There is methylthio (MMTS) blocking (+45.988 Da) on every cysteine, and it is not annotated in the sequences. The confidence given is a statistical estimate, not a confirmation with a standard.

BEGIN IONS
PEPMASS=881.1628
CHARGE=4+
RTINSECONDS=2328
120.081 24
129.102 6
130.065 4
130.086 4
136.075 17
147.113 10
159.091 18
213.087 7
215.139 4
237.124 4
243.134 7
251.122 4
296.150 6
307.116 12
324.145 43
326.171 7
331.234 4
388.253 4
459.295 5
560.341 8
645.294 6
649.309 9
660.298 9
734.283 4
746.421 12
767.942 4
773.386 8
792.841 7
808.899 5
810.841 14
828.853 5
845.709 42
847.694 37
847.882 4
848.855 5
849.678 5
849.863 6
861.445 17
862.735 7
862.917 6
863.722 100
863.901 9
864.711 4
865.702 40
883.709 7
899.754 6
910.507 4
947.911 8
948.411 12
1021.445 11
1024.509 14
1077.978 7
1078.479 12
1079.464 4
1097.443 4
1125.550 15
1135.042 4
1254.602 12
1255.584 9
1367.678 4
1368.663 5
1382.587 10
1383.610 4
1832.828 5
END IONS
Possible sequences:
  WHPDIPMACWVKPGDDFILETYDWTAGAIK [99%]
PTMs: only the fixed ones
Chemical formula: C164H233N37O44S3
Bonds covered: 17 of 29
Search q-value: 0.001
Precursor neutral mass: 3520.622 Da
Stretches of unproven order: W1-H2, P3-I5, P6-C9, W10-V11, K12-D16, A28-I29
Labelled peaks: 120.081 = immonium F; 129.102 = y1-H2O; 130.086 = y1-NH3; 136.075 = immonium Y; 147.113 = y1; 159.091 = immonium W; 296.150 = a2; 324.145 = b2; 326.171 = internal-PDI; 331.234 = y3; 388.253 = y4; 459.295 = y5; 560.341 = y6; 649.309 = b5; 734.283 = internal-PMACWV; 746.421 = y7; 861.445 = y8; 947.911 = b16++; 948.411 = b16++ iso1; 1021.445 = b17++; 1024.509 = y9; 1077.978 = b18++; 1078.479 = b18++ iso1; 1097.443 = b9; 1125.550 = y10; 1254.602 = y11; 1367.678 = y12; 1382.587 = b11

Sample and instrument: The proteins had been digested by trypsin. Fragmentation by HCD; spectra measured on Orbitrap Exploris 480.